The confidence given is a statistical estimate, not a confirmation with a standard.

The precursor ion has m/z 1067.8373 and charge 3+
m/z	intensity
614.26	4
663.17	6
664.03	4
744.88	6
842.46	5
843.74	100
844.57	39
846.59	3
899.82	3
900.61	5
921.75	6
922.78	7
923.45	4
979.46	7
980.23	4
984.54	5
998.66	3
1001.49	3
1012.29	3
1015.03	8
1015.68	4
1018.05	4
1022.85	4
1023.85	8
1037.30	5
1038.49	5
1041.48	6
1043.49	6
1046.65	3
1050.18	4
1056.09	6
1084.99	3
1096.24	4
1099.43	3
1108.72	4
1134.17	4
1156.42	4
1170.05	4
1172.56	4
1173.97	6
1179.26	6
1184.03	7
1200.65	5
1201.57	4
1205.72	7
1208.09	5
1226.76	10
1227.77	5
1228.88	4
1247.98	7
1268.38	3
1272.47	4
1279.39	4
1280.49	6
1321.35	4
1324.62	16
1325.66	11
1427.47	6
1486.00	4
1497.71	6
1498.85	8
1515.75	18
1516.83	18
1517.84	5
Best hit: SLFPVVDYAYC(+57.02)SIPTYPSGQ(+0.98)IGFMLC(+57.02)SK
Conf.: 50%
Not ruled out: SLFPVVDYAYC(+57.02)SIPTYPSGQIGFMLC(+57.02)SK selected as M+1, 25%
Either deamidation, or the instrument picked a heavier isotope.
Measured neutral mass: 3200.490 Da
Assigned peaks for the first candidate:
614.26	4	none
663.17	6	none
664.03	4	none
744.88	6	none
842.46	5	y7
843.74	100	y15 2+
844.57	39	none
846.59	3	none
899.82	3	none
900.61	5	y16 2+
921.75	6	none
922.78	7	none
923.45	4	none
979.46	7	none
980.23	4	none
984.54	5	none
998.66	3	none
1001.49	3	none
1012.29	3	none
1015.03	8	none
1015.68	4	none
1018.05	4	none
1022.85	4	none
1023.85	8	none
1037.30	5	none
1038.49	5	none
1041.48	6	none
1043.49	6	none
1046.65	3	none
1050.18	4	none
1056.09	6	none
1084.99	3	none
1096.24	4	none
1099.43	3	none
1108.72	4	none
1134.17	4	none
1156.42	4	none
1170.05	4	none
1172.56	4	none
1173.97	6	none
1179.26	6	none
1184.03	7	none
1200.65	5	none
1201.57	4	none
1205.72	7	none
1208.09	5	none
1226.76	10	none
1227.77	5	none
1228.88	4	none
1247.98	7	none
1268.38	3	none
1272.47	4	none
1279.39	4	none
1280.49	6	none
1321.35	4	none
1324.62	16	none
1325.66	11	none
1427.47	6	none
1486.00	4	none
1497.71	6	b13-H2O
1498.85	8	none
1515.75	18	b13
1516.83	18	b13 13C
1517.84	5	none

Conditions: The sample analysed here came from Mus musculus. Sample conditions: run type: fraction series; material: brain; extract: whole proteome, in-gel tryptic digest; fraction: 9. The proteins had been digested by trypsin. How were the spectra acquired? On LTQ Orbitrap, using CID. Low-resolution MS/MS; allow 0.5 m/z on fragment masses.